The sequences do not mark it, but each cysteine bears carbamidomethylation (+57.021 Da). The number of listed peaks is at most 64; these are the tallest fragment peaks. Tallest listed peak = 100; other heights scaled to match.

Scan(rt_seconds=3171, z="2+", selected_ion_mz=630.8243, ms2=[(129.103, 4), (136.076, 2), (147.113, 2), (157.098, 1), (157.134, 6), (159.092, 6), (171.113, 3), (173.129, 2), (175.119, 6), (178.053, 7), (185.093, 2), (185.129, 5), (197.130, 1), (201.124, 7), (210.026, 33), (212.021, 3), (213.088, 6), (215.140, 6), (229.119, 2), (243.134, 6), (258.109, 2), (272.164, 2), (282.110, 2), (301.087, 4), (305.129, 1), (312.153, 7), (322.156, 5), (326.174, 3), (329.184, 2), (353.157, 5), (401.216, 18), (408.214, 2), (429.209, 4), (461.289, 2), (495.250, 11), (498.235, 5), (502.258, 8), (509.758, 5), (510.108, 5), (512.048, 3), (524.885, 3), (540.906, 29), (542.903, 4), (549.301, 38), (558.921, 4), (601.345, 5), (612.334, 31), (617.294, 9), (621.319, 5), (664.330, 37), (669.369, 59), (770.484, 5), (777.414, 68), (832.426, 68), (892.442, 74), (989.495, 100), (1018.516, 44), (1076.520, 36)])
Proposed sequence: ALSPDLDSTSVR
Conf.: almost certain, 99%
Competing matches: n/a
Chemical formula: C52H89N15O21
Theoretical neutral mass: 1259.6357 Da
Error: -1.3 ppm
Protein match: P-type ATPase A domain-containing protein (CHLRE_17g744447v5, A0A2K3CRZ5)
Protein positions: 731-742
Taxon: Chlamydomonas reinhardtii
Observed mass: 1259.634 Da
Ion assignments: y1 at 175.119 | y5 at 549.301 | y6 at 664.330 | y7 at 777.414 | y8 at 892.442 | y9 at 989.495 | y9 2+ at 495.250 | y10 at 1076.520 | b2 at 185.129 | b3 at 272.164 | a2 at 157.134 | int(SP-CO) at 157.098 | int(LS-CO) at 173.129 | int(SP) at 185.093 | int(LS) at 201.124 | int(PD) at 213.088 | int(DL) at 229.119 | int(PDL) at 326.174

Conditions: The sample comes from Chlamydomonas reinhardtii. Recorded for this sample: material: isolated lipid droplets; treatment: nitrogen starvation; genotype: abhd1-2 knockout. Cleaved with trypsin. The instrument used was Q Exactive HF.